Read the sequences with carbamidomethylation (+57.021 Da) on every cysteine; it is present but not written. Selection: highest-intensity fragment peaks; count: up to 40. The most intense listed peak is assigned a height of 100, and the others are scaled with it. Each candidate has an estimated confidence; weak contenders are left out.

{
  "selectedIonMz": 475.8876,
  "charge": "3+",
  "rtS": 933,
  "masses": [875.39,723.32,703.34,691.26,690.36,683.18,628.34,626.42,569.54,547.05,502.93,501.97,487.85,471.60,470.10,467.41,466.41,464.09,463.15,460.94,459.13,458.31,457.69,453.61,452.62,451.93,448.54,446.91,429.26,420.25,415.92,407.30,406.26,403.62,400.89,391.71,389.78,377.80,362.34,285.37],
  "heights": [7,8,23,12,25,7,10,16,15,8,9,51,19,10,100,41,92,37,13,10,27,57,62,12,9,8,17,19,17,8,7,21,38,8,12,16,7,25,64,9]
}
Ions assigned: 406.26 = y4, 569.54 = y5, 285.37 = y5^2+, 626.42 = y6, 723.32 = y7, 362.34 = y7^2+, 448.54 = y9^2+, 703.34 = b7, 400.89 = b8^2+, 429.26 = b9^2+, 628.34 = b6-18, 391.71 = b8-18^2+, 420.25 = b9-18^2+, 501.97 = b10-18^2+, 470.10 = parent-18^3+
Hits:
* KADSEDGPGYASTK | 0.90
Chemical formula: C59H92N16O25; Calculated monoisotopic mass: 1424.6420 Da; Precursor error: -0.7 ppm; Explained intensity: 42%; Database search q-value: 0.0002; Organism: Eubacterium limosum

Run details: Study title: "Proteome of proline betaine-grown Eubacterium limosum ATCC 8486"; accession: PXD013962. Organism of origin: Eubacterium limosum. Sample conditions: strain: ATCC 8486; material: cells; medium: defined medium with 50 mM proline betaine; treatment: growth substrate proline betaine. Protein cleavage by trypsin. The mass spectrometer used for acquisition was Orbitrap Fusion. Fragment m/z values are accurate only to about 0.5.